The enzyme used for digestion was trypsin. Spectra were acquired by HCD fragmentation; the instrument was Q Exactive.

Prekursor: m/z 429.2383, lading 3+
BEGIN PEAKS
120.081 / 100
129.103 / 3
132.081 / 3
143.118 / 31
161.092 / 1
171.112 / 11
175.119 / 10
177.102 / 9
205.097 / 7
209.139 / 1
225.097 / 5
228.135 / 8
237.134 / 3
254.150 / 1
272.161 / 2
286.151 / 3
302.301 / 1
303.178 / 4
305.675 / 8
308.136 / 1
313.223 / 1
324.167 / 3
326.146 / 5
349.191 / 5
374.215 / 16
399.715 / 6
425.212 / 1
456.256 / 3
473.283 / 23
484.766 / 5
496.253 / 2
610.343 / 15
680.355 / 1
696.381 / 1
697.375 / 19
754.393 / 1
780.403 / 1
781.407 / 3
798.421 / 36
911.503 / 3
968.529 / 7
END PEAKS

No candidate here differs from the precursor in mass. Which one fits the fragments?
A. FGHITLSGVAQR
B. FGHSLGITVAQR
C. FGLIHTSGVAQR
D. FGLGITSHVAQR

Candidate D: FGLGITSHVAQR. Counting the matched b and y ions gives 5 for A, 5 for B, 7 for C and 15 for D.

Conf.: very strong
Annotation: imm. F at 120.081, internal GL-28 at 143.118, internal GL at 171.112, y1 at 175.119, a2 at 177.102, b2 at 205.097, internal HV-28 at 209.139, internal SH at 225.097, internal GLG at 228.135, internal HV at 237.134, internal GIT-18 at 254.150, internal GIT at 272.161, y2-17 at 286.151, y2 at 303.178, y5(2+) at 305.675, internal TSH-18 at 308.136, internal SHV at 324.167, internal TSH at 326.146, y6(2+) at 349.191, y3 at 374.215, y7(2+) at 399.715, internal TSHV at 425.212, y8(2+) at 456.256, y4 at 473.283, y9(2+) at 484.766, y5 at 610.343, y6 at 697.375, y7-18 at 780.403, y7 at 798.421, y8 at 911.503, y9 at 968.529